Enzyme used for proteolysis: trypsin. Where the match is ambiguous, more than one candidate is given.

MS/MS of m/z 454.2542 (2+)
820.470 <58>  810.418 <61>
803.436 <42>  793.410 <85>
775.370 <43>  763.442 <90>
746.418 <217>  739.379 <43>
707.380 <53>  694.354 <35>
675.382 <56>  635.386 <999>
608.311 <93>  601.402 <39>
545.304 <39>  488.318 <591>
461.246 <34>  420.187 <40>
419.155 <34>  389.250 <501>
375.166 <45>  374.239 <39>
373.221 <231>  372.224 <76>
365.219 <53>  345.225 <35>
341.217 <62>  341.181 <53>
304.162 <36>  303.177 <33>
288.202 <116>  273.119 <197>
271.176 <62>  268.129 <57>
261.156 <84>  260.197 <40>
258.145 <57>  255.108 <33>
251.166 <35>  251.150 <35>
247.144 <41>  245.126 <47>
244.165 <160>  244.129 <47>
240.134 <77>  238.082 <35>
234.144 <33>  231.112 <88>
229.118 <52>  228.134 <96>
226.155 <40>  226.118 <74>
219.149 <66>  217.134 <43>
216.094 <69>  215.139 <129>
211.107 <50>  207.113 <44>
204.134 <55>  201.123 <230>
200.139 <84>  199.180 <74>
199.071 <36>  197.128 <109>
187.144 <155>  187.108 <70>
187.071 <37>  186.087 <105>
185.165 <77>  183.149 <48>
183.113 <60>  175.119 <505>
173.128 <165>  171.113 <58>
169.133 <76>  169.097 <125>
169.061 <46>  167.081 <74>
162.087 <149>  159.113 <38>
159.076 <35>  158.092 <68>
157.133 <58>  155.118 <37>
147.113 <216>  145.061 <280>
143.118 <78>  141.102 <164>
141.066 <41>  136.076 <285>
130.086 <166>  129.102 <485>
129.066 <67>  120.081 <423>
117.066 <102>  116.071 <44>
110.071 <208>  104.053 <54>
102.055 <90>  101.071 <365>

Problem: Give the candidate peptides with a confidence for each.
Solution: SGQFVTLR
Certainty: near certain

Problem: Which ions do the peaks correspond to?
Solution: y5 = 635.39; y4 = 488.32; y1 = 175.12; y3 = 389.25; imm F = 120.08; imm Q = 101.07; b2 = 145.06; y6-H2O++ = 373.22; int. VT = 201.12; y6-NH3 = 746.42; b3 = 273.12; int. VT-CO = 173.13; int. TL-CO = 187.14; int. TL = 215.14; y2 = 288.20; int. TL-H2O = 197.13; int. GQ = 186.09; a2 = 117.07; y6 = 763.44; y3-NH3 = 372.22; y1-NH3 = 158.09; int. FV-CO = 219.15; y2-NH3 = 271.18; int. VT-H2O = 183.11; y7 = 820.47; a3 = 245.13; y7-NH3 = 803.44; int. FV = 247.14; b4 = 420.19; b3-H2O = 255.11

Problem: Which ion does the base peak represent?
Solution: Identity of m/z 635.386: y5 - the last 5 residues (FVTLR), charge 1+.

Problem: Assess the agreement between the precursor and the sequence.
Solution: Error +1.7 ppm vs. calculated m/z 454.2534.

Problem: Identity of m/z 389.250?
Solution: m/z 389.250 corresponds to y3, i.e. the last 3 residues (TLR), charge 1+.

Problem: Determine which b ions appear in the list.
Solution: b2, b3 and b4.